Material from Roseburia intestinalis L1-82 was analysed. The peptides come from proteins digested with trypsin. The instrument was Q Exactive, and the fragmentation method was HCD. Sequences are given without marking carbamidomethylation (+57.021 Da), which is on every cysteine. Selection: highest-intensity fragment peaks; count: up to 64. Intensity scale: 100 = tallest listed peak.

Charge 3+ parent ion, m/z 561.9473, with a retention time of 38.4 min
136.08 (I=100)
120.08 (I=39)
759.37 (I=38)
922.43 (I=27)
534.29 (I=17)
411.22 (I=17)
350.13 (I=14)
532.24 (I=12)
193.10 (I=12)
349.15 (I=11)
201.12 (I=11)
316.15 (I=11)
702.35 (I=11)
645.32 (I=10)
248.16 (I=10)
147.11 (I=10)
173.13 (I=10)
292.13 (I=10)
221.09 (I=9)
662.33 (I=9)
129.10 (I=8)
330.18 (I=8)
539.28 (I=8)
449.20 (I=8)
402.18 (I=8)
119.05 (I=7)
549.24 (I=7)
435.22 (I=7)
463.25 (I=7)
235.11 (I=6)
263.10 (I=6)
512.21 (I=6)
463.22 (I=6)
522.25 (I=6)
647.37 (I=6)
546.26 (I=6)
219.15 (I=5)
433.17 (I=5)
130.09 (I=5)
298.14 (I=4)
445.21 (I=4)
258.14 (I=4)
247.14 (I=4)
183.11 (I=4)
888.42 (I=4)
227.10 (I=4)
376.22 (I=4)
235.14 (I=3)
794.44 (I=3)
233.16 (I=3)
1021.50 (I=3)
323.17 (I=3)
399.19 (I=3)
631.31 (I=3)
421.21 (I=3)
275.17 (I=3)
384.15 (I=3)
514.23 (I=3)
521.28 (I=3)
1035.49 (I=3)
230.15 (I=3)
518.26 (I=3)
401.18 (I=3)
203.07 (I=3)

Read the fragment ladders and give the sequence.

Precursor: m/z 561.9473; charge: 3+; neutral mass: 1682.820 Da.

y ladder (C-terminus first), start = water + proton (19.018):
y1 147.11: +128.09 = K
y2 248.16: +101.05 = T
y3 411.22: +163.06 = Y
y4 539.28: +128.06 = Q
y5 702.35: +163.07 = Y
y6 759.37: +57.02 = G
y7 922.43: +163.06 = Y
y8 1021.50: +99.07 = V
Gap from the last y ion to MH+: 662.33 = a stretch of undetermined residues

Start at 1.007 (a proton) and follow the b series from the N-terminus:
b2 201.12: +200.11 = a gap that could be L/I + S, or T + V
b3 316.15: +115.03 = D
b4 463.22: +147.07 = F

Between the cleavages of b 463.22 and y 1021.50, by the precursor mass: 200.11 = a gap that could be L/I + S, or T + V

What the steps support is <200.11>DF<200.11>VYGYQYTK; they leave the rest open.

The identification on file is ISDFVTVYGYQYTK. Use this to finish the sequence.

IS weighs 200.116, for the gap of 200.11.
VT weighs 200.116, for the gap of 200.11.
The whole peptide comes to 1682.819 Da, against 1682.820 measured.

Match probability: 0.99
Peak annotations:
120.08,immonium F
129.10,y1-H2O
130.09,y1-NH3
136.08,immonium Y
147.11,y1
173.13,a2
183.11,b2-H2O
193.10,internal-YG-CO
201.12,b2
203.07,internal-SD
219.15,internal-FV-CO
221.09,internal-YG
230.15,y2-H2O
235.11,internal-DF-CO
247.14,internal-FV
248.16,y2
263.10,internal-DF
292.13,internal-YQ
298.14,b3-H2O
316.15,b3
349.15,internal-GYQ
350.13,internal-SDF
384.15,internal-YGY
411.22,y3
421.21,internal-TVYG
435.22,a4
445.21,b4-H2O
449.20,internal-SDFV
463.22,b4
463.25,internal-VTVY
512.21,internal-YGYQ
522.25,y4-NH3
539.28,y4
645.32,b6-H2O
702.35,y5
759.37,y6
922.43,y7
1021.50,y8